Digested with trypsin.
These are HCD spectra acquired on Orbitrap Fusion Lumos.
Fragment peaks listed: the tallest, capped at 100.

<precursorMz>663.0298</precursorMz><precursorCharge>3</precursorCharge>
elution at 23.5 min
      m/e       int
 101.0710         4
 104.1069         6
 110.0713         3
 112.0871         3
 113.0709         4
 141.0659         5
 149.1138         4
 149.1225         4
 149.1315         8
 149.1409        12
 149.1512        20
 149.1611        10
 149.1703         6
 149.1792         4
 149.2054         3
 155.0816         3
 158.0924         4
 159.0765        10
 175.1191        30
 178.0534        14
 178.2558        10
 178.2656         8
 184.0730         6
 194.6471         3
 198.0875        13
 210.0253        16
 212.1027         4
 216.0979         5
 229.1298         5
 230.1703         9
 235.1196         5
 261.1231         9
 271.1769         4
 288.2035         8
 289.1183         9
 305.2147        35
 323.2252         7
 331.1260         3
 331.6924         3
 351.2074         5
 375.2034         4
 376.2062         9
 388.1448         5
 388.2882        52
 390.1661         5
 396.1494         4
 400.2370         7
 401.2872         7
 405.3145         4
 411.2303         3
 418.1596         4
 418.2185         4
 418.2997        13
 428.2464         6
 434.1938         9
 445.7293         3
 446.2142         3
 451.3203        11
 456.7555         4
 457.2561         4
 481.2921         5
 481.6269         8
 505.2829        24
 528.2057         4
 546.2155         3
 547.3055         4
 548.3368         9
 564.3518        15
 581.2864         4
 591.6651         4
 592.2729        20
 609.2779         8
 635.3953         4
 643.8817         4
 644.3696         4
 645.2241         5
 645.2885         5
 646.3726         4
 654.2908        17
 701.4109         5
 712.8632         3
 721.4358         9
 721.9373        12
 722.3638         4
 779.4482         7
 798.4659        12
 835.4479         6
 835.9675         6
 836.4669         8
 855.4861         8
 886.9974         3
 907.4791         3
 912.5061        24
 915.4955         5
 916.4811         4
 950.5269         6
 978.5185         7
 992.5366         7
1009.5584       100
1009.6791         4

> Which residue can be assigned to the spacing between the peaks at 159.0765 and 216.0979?
The separation is 57.0214, consistent with glycine (G) at residue mass 57.0215.

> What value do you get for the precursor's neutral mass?
Take the m/z, subtract 1.00728, multiply what remains by 3, and you get 1986.068 Da.

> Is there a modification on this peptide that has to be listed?
Yes, list a TMTpro tag on K7.

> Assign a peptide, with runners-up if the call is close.
ASGTNDK(tmtpro)PGGPHYILR
Reliability: 99%
Alternatives: none found

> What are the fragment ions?
immonium H 110.0713
immonium R-NH3 112.0871
b2-H2O 141.0659
y1-NH3 158.0924
b2 159.0765
y1 175.1191
b3-H2O 198.0875
int PGG 212.1027
b3 216.0979
y2-NH3 271.1769
y2 288.2035
tag ion 305.2147
int TND 331.1260
y5^2 351.2074
int GTND 388.1448
y3 401.2872
y7^2 428.2464
int PGGPH 446.2142
y8^2 456.7555
y8^2 iso1 457.2561
y9^2 505.2829
b6-H2O 528.2057
b6 546.2155
y4 564.3518
int PGGPHY 609.2779
y5 701.4109
y10^2 721.4358
y10^2 iso1 721.9373
y6 798.4659
y12^2 835.9675
y12^2 iso1 836.4669
y7 855.4861
y8 912.5061
a7 950.5269
b7 978.5185
y9-NH3 992.5366
y9 1009.5584

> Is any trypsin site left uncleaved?
Zero.

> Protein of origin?
Delta-1-pyrroline-5-carboxylate dehydrogenase, mitochondrial (Aldh4a1, Q8CHT0), residues 524 to 539.

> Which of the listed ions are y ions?
y1, y2, y3, y4, y5, y6, y7, y8, y9, y10 and y12.